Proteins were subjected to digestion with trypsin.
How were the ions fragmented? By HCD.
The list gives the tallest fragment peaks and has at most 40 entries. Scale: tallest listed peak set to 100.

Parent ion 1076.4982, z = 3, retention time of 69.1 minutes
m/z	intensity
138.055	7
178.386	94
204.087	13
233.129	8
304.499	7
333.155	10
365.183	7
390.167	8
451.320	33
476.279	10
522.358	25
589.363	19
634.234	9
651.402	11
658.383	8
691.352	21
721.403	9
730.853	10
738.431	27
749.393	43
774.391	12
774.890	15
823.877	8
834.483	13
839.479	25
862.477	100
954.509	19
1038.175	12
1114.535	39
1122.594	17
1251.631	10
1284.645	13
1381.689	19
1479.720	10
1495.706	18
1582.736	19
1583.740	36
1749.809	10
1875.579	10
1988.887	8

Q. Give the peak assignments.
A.
y1: 451.320
y2: 522.358
y3: 651.402
y4: 738.431
y5: 839.479
y6: 954.509
y7: 1114.535
y9: 1284.645
y10: 1381.689
y10++: 691.352
b2: 476.279
b3: 589.363
b4: 749.393
b5: 862.477
b7: 1122.594
b8: 1251.631
b10: 1495.706
b11: 1582.736
y4-NH3: 721.403
y12-H3PO4++: 774.391
a5: 834.483
int PYE: 390.167
int PYEED: 634.234
y12-H3PO4++ 13C: 774.890

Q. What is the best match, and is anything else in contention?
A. [+304.2071]-GNIC[+57.0215]LPYEEDSPS[+79.9663]PGLC[+57.0215]DTSEAK[+304.2071], probability 98%

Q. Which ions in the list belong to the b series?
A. b2, b3, b4, b5, b7, b8, b10 and b11.